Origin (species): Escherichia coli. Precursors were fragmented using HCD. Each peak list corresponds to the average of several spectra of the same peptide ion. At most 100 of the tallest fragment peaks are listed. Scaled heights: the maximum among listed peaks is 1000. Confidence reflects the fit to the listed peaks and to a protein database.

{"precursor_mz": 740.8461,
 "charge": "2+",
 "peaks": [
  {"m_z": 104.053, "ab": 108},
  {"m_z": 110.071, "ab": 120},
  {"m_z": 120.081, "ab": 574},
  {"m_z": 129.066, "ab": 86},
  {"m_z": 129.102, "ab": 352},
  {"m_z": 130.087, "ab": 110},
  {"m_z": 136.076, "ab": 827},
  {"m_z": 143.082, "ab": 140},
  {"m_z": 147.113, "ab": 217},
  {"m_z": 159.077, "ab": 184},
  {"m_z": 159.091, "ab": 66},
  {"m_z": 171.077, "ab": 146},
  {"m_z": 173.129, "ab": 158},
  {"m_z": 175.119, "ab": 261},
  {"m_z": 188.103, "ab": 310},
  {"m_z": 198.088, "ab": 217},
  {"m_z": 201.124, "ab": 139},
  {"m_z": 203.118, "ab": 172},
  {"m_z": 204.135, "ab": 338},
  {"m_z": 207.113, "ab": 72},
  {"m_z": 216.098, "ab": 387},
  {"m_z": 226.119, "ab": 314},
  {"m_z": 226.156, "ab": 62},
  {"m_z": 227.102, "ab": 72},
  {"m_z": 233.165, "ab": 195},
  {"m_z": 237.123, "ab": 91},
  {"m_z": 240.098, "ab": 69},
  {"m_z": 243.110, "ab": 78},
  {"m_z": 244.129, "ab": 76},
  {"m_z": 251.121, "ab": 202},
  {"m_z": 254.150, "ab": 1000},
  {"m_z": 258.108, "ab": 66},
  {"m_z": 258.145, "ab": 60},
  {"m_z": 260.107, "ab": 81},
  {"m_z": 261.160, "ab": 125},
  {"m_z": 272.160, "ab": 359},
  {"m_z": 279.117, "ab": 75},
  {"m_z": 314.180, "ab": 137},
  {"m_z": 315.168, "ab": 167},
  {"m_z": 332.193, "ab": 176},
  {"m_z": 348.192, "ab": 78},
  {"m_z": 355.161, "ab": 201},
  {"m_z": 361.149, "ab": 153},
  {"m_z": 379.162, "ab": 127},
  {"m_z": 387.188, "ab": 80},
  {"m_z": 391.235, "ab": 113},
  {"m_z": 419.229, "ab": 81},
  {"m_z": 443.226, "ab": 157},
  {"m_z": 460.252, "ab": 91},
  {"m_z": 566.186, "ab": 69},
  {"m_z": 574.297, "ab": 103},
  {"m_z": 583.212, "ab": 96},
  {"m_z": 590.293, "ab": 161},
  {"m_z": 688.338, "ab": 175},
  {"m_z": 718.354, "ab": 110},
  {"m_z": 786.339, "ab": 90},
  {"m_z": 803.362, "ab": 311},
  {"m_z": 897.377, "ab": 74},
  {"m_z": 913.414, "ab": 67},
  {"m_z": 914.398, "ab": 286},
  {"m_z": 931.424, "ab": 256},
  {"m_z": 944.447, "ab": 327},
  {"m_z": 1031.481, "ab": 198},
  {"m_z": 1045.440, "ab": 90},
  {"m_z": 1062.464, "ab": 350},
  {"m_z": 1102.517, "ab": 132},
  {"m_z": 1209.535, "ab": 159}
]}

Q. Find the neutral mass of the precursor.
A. 1479.678 Da, found by subtracting 1.00728 from the m/z and multiplying the difference by 2.

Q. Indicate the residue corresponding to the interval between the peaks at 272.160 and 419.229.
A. Delta = 147.069; match: phenylalanine (F) (residue mass 147.068).

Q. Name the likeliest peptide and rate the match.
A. ASLFMQDNNQQGK
Posterior probability: 99%

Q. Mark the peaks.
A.
mz,ion
147.113,y1
204.135,y2
332.193,y3
460.252,y4
574.297,y5
688.338,y6
803.362,y7
931.424,y8
1062.464,y9
1209.535,y10
159.077,b2
272.160,b3
419.229,b4
129.102,y1-H2O
130.087,y1-NH3
314.180,y3-H2O
315.168,y3-NH3
443.226,y4-NH3
786.339,y7-NH3
913.414,y8-H2O
914.398,y8-NH3
1045.440,y9-NH3
254.150,b3-H2O
391.235,a4
173.129,internal SL-CO
201.124,internal SL
233.165,internal LF-CO
243.110,internal NQ
251.121,internal FM-CO
260.107,internal MQ
261.160,internal LF
279.117,internal FM
348.192,internal SLF
104.053,immonium M
120.081,immonium F

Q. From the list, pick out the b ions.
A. b2, b3 and b4.

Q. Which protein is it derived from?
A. Flagellar secretion chaperone FliS (fliS, P26608), residues 42 to 54.

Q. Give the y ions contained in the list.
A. y1, y2, y3, y4, y5, y6, y7, y8, y9 and y10.

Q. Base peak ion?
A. The m/z 254.150 peak is b3-H2O, meaning the first 3 residues (ASL), charge 1+ after loss of water.